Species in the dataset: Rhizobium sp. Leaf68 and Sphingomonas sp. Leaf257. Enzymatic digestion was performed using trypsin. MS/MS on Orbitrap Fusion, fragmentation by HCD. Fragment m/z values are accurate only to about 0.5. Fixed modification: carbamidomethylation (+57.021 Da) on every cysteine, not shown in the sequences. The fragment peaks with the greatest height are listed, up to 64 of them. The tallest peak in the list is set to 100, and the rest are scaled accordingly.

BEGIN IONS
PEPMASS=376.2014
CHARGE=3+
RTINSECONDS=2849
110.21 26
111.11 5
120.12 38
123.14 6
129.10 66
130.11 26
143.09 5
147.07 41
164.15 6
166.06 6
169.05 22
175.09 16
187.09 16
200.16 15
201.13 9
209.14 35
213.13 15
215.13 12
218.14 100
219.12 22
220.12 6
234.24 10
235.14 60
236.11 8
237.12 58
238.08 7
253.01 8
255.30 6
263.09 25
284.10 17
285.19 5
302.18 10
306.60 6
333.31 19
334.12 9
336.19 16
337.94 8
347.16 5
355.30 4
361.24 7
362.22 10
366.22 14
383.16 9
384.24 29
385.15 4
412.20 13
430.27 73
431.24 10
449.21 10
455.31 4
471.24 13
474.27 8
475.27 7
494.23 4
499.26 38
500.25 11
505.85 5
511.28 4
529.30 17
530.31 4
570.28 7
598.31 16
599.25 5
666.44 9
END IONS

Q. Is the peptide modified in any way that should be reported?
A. No, none to report.

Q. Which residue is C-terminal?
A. K = lysine.

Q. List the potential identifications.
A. VDFVHVPDAK (very high)

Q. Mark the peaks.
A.
  218.14 y2
  430.27 y4
  129.10 y1-H2O
  147.07 y1
  120.12 immonium F
  333.31 y3
  529.30 y5
  598.31 b5
  187.09 a2
  200.16 y2-H2O
  412.20 y4-H2O
  215.13 b2
  431.24 y4 13C
  362.22 b3
  666.44 y6
  383.16 y7^2
  599.25 b5 13C
  511.28 y5-H2O
  530.31 y5 13C
  455.31 b8^2

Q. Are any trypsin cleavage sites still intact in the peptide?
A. Zero.

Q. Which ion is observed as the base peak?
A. Ion y2 is the peak at m/z 218.14: the last 2 residues (AK), charge 1+.

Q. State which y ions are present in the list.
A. y1, y2, y3, y4, y5, y6 and y7.

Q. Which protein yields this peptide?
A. UDP-N-acetylmuramoyl-tripeptide--D-alanyl-D-alanine ligase (murF, A0ABU5LRW9, Sphingomonas sanguinis), residues 406 to 415.